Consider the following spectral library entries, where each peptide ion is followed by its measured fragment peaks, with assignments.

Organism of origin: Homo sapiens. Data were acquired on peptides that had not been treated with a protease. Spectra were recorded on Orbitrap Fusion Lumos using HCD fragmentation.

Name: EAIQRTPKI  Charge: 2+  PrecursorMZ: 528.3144
110.071	230	?
129.102	999	?
136.062	118	?
155.082	184	?
157.133	126	internal AI-28
159.113	102	?
166.086	106	?
171.076	89	?
173.092	289	a2
178.214	86	?
178.222	88	?
183.076	168	b2-18
184.144	152	?
185.128	83	internal AI
187.108	117	?
201.087	355	b2
216.123	129	?
226.155	398	internal PK
230.150	136	?
242.149	108	internal IQ
254.161	260	?
268.166	137	?
286.176	443	a3
296.159	92	b3-18
357.250	169	y3
362.726	219	y6-18^2+
391.168	108	?
428.274	296	y7^2+
462.709	125	?
462.766	457	b8^2+
463.792	237	y8^2+
471.772	395	?
483.305	218	internal RTPK
483.706	80	?
510.302	104	?
519.309	920	precursor-18^2+
561.295	153	?
580.322	132	b5-18
598.330	154	b5
611.364	487	?
614.398	224	y5
631.389	87	?
650.351	113	?
656.851	109	?
657.354	176	?
668.242	99	?
681.369	380	b6-18
697.874	80	?
699.377	372	b6
716.045	109	?
724.445	291	y6-18
742.456	559	y6
752.327	192	?
755.917	81	?
770.728	91	?
789.302	98	?
855.547	338	y7
858.516	137	?
893.518	109	?
906.505	82	?
924.528	167	b8
925.520	154	?
957.519	314	?
987.559	150	?
How sure: very strong, 99%

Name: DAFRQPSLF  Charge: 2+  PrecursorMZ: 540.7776
110.071	91	?
118.086	79	?
120.081	845	Imm-F
129.102	240	?
132.102	328	?
133.086	77	?
136.076	348	?
145.097	76	?
159.076	347	a2
159.092	83	?
166.086	978	y1
169.097	88	?
173.128	155	internal SL-28
178.215	96	?
187.071	206	b2
197.128	133	?
201.102	70	?
201.123	133	internal SL
228.134	84	?
229.118	114	?
243.134	297	?
249.160	115	?
250.119	74	?
268.165	107	?
269.161	111	?
279.170	234	y2
296.144	75	?
310.159	155	?
348.119	137	?
358.179	82	b6^2+
379.185	84	?
392.690	257	b7-18^2+
401.694	98	b7^2+
408.226	105	?
409.228	325	?
427.237	178	?
435.235	91	?
449.232	83	b8-18^2+
463.254	103	y4
490.239	209	b4
512.325	80	?
522.311	289	?
590.303	127	a5
598.310	248	?
616.320	93	?
618.299	507	b5
719.433	119	?
725.464	153	?
729.408	151	y6-18
747.413	192	y6
774.389	211	a7
784.373	659	b7-18
802.383	999	b7
805.454	137	?
813.492	144	?
833.524	70	?
850.372	87	?
854.481	160	?
887.474	600	a8
894.485	309	y7
897.457	85	b8-18
915.468	969	b8
962.565	78	?
968.520	92	?
How sure: very strong, 99%

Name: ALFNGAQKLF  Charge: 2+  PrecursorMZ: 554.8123
117.102	121	?
120.081	999	Imm-F
129.102	375	?
132.102	102	?
136.076	410	?
157.134	726	a2
159.092	66	?
165.055	217	?
166.086	438	y1
182.081	531	?
185.128	415	b2
187.144	116	?
211.108	201	?
213.087	82	?
215.139	68	?
228.134	347	?
233.150	82	?
233.165	128	?
239.150	69	?
240.134	85	?
257.161	116	?
261.160	71	y2-18
262.119	126	?
276.170	122	?
279.170	99	y2
312.155	129	?
325.672	243	?
332.197	79	b3
385.218	69	internal GAQK
389.256	70	y3-18
399.207	87	?
407.265	174	y3
414.735	78	?
493.230	335	?
498.303	136	?
557.275	71	b6-17
581.331	67	?
601.335	118	?
612.349	175	?
616.383	193	?
646.332	118	?
650.337	126	?
663.385	252	y6
685.334	75	b7-17
700.404	193	?
702.357	93	b7
731.420	68	?
734.412	66	?
741.405	89	?
742.389	141	?
759.414	265	?
760.406	152	y7-17
777.425	346	y7
811.440	73	?
813.438	130	?
828.463	391	?
875.449	91	?
881.478	489	?
899.536	67	?
907.466	92	y8-17
924.494	310	y8
927.531	189	?
943.539	151	b9
992.513	76	?
How sure: very strong, 99%